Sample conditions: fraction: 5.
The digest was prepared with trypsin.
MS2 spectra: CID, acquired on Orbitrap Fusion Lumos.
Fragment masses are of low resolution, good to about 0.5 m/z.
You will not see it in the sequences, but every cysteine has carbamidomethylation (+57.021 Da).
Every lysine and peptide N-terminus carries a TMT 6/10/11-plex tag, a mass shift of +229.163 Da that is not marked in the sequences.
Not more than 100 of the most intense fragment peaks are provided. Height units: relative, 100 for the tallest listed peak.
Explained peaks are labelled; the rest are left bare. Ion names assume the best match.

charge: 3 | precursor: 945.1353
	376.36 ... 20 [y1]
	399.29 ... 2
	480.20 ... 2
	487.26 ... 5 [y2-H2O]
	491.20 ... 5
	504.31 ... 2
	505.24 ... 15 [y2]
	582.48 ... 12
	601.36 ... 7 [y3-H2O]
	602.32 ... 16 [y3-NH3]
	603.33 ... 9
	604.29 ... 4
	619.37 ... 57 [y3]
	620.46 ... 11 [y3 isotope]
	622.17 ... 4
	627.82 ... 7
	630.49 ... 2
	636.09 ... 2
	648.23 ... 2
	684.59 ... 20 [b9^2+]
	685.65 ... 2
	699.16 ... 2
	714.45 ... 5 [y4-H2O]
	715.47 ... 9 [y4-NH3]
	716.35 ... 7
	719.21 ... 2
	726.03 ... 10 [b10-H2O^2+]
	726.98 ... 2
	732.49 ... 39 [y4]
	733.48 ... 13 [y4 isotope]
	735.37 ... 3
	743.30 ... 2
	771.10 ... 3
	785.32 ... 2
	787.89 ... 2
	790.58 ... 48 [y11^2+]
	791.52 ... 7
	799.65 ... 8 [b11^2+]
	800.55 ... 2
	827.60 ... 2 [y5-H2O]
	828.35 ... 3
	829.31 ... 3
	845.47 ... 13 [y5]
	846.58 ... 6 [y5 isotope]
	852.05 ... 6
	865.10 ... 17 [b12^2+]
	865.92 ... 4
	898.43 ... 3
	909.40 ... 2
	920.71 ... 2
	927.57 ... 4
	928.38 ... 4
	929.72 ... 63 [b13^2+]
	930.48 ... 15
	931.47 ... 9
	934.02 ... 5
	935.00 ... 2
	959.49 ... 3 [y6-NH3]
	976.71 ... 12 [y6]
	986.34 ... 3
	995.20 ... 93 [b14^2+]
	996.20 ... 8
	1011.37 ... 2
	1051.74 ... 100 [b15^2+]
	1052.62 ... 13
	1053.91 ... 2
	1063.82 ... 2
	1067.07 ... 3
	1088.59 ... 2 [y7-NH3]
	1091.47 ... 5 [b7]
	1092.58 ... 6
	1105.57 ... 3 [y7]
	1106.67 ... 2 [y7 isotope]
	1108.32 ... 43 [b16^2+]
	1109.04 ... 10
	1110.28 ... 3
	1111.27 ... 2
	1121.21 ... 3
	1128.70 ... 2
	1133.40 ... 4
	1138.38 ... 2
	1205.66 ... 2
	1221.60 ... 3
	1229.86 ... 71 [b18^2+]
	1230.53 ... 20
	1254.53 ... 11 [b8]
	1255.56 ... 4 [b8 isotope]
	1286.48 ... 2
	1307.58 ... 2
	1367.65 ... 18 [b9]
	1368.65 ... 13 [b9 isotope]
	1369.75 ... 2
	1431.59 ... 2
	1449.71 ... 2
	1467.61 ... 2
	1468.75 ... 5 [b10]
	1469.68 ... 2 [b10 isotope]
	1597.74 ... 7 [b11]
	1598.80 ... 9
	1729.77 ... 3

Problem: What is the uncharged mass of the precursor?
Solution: M = (m/z − 1.00728) × 3 = 2832.384 Da.

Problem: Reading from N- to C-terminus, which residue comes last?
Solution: Lysine (K)

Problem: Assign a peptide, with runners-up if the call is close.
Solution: LAICDECYITEMEMLLNEK
How sure: secure

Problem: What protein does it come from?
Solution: Glycine--tRNA ligase (GARS1, P41250), residues 519 to 537.